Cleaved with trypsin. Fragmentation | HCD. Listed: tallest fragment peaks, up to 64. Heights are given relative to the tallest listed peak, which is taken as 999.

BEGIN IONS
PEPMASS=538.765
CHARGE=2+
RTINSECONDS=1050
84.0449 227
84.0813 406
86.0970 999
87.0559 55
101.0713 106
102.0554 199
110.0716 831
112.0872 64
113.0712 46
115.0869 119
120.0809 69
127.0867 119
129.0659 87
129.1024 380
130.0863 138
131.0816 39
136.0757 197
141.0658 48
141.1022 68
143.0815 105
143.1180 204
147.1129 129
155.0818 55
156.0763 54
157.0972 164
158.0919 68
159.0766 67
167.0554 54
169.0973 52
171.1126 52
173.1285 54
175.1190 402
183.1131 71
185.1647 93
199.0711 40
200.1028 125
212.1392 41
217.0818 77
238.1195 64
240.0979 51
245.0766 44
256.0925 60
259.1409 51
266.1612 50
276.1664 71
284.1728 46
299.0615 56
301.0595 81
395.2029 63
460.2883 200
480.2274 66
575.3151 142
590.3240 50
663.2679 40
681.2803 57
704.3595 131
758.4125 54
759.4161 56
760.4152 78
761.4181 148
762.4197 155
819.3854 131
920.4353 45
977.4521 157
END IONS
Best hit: VGTDEDALTR, 99%
Modifications: none | Share of listed intensity explained: 42% | Cleavages seen: 8 of 9 | Precursor neutral mass: 1075.515 Da
Peak annotations:
- 84.0449: imm E-H2O
- 86.0970: imm L/I
- 102.0554: imm E
- 112.0872: imm R-NH3
- 129.1024: a2
- 157.0972: b2
- 158.0919: y1-NH3
- 175.1190: y1
- 259.1409: y2-NH3
- 276.1664: y2
- 460.2883: y4
- 480.2274: y9-H2O(2+)
- 575.3151: y5
- 704.3595: y6
- 819.3854: y7
- 920.4353: y8
- 977.4521: y9